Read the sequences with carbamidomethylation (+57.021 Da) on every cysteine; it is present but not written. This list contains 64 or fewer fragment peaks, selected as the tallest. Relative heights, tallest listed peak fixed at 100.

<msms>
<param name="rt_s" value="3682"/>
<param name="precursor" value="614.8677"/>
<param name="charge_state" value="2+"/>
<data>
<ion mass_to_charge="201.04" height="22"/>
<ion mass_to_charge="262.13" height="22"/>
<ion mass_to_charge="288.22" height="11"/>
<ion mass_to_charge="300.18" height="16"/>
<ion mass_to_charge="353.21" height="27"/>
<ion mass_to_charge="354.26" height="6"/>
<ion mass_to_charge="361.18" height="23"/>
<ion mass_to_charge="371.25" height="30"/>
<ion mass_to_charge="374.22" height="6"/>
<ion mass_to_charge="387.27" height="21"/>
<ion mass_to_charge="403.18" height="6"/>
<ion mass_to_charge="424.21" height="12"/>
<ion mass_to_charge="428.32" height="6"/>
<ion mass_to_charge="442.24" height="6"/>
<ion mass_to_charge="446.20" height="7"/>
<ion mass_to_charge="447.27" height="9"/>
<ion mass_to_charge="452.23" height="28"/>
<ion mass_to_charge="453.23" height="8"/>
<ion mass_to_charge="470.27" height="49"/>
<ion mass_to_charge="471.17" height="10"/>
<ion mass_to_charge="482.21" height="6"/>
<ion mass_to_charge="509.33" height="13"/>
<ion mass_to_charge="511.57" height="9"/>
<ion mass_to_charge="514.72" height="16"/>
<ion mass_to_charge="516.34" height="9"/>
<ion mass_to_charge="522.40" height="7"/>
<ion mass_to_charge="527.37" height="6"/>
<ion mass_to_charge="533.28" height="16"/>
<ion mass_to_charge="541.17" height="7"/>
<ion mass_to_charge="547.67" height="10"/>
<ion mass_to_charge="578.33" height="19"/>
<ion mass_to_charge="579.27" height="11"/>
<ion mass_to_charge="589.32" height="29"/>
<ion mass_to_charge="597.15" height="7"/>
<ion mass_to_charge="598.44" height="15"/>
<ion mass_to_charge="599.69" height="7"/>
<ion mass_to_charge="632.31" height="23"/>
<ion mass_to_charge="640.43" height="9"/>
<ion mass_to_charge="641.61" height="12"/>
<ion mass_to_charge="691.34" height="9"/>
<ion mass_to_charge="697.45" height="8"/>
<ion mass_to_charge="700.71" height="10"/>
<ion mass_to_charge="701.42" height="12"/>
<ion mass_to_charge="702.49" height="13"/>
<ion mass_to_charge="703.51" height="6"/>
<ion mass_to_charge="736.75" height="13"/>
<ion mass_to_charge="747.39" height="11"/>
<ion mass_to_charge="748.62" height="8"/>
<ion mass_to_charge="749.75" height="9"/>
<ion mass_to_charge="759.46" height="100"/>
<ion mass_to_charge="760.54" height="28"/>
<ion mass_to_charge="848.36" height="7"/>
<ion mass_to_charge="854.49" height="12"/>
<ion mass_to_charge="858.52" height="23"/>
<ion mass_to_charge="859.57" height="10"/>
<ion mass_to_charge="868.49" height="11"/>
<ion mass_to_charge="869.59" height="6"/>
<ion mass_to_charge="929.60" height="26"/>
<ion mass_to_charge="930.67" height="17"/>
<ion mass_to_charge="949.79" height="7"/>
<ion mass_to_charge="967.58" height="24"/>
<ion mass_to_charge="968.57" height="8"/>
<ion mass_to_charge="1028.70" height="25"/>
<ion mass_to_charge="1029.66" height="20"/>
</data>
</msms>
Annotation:
  201.04 b2
  262.13 y2
  300.18 b3
  353.21 b4-H2O
  354.26 b4-H2O M+1
  361.18 y3
  371.25 b4
  442.24 a5
  452.23 b5-H2O
  453.23 b5-H2O M+1
  470.27 b5
  471.17 b5 M+1
  509.33 b6-H2O
  527.37 b6
  589.32 y5
  640.43 b7
  702.49 y6
  703.51 y6 M+1
  759.46 y7
  760.54 y7 M+1
  858.52 y8
  859.57 y8 M+1
  868.49 b9
  869.59 b9 M+1
  929.60 y9
  930.67 y9 M+1
  967.58 b10
  968.57 b10 M+1
  1028.70 y10
  1029.66 y10 M+1
Rank 1: TVVAVGLDLVSR 0.99
Calculated mass: 1227.7187 Da
Backbone bonds with an ion: 8 of 11
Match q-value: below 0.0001
Protein: Glutamyl-tRNA reductase (hemA, A0A9X5LUD5)
Residues: 150-161
Measured neutral mass: 1227.721 Da
Residues the ladder does not order: T1-V2, D8-L9, S11-R12

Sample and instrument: Sampled organism(s): Cutibacterium granulosum DSM 20700. Digestion enzyme: trypsin. Data were collected with CID fragmentation on Orbitrap Fusion Lumos. Low-resolution MS/MS; allow 0.5 m/z on fragment masses.